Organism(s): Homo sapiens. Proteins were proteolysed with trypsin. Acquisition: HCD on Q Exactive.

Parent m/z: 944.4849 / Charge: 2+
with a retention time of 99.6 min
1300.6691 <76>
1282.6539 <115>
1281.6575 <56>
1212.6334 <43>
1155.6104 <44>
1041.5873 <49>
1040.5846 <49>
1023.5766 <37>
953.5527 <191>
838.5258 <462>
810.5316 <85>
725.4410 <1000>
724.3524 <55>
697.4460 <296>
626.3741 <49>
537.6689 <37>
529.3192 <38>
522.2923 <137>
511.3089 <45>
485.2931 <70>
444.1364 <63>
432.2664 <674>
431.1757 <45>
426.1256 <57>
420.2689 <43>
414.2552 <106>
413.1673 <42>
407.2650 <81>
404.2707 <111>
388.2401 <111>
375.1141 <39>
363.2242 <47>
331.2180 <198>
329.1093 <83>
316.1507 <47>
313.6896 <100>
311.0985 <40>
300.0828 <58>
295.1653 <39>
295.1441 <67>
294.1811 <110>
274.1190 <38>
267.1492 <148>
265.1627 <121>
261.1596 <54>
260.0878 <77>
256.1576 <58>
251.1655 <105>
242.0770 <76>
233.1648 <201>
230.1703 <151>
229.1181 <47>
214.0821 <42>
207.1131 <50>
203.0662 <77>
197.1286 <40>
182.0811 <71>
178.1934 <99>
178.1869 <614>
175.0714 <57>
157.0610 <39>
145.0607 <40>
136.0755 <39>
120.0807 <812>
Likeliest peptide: (tmt)-TTPPVLDSDGSFFLY
Estimated probability: 99%
Could also be: none
Modifications: a TMT 6/10/11-plex tag on the N-terminus
Precursor error: +2.5 ppm
Explained intensity: 73%
Cleavages seen: 12 of 14
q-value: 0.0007
Measured neutral mass: 1886.955 Da
Residues the ladder does not order: S11-F13
Assigned peaks:
1300.6691 <76> <?>
1282.6539 <115> <?>
1281.6575 <56> <b11-18>
1212.6334 <43> <b10>
1155.6104 <44> <b9>
1041.5873 <49> <b8 13C>
1040.5846 <49> <b8>
1023.5766 <37> <?>
953.5527 <191> <b7>
838.5258 <462> <b6>
810.5316 <85> <a6>
725.4410 <1000> <b5>
724.3524 <55> <?>
697.4460 <296> <a5>
626.3741 <49> <b4>
537.6689 <37> <?>
529.3192 <38> <b3>
522.2923 <137> <internal-PPVLD>
511.3089 <45> <b3-18>
485.2931 <70> <?>
444.1364 <63> <?>
432.2664 <674> <b2>
431.1757 <45> <internal-LDSD>
426.1256 <57> <?>
420.2689 <43> <?>
414.2552 <106> <b2-18>
413.1673 <42> <?>
407.2650 <81> <internal-PPVL>
404.2707 <111> <a2>
388.2401 <111> <?>
375.1141 <39> <internal-DSDG>
363.2242 <47> <?>
331.2180 <198> <b1>
329.1093 <83> <?>
316.1507 <47> <internal-LDS>
313.6896 <100> <?>
311.0985 <40> <?>
300.0828 <58> <?>
295.1653 <39> <y2>
295.1441 <67> <internal-FF>
294.1811 <110> <internal-PPV>
274.1190 <38> <?>
267.1492 <148> <internal-FF-28>
265.1627 <121> <?>
261.1596 <54> <internal-FL>
260.0878 <77> <internal-SDG>
256.1576 <58> <?>
251.1655 <105> <?>
242.0770 <76> <internal-SDG-18>
233.1648 <201> <internal-FL-28>
230.1703 <151> <whole tag>
229.1181 <47> <internal-LD>
214.0821 <42> <?>
207.1131 <50> <?>
203.0662 <77> <internal-DS>
197.1286 <40> <internal-PV>
182.0811 <71> <y1>
178.1934 <99> <?>
178.1869 <614> <?>
175.0714 <57> <internal-DS-28>
157.0610 <39> <?>
145.0607 <40> <internal-GS>
136.0755 <39> <immonium Y>
120.0807 <812> <immonium F>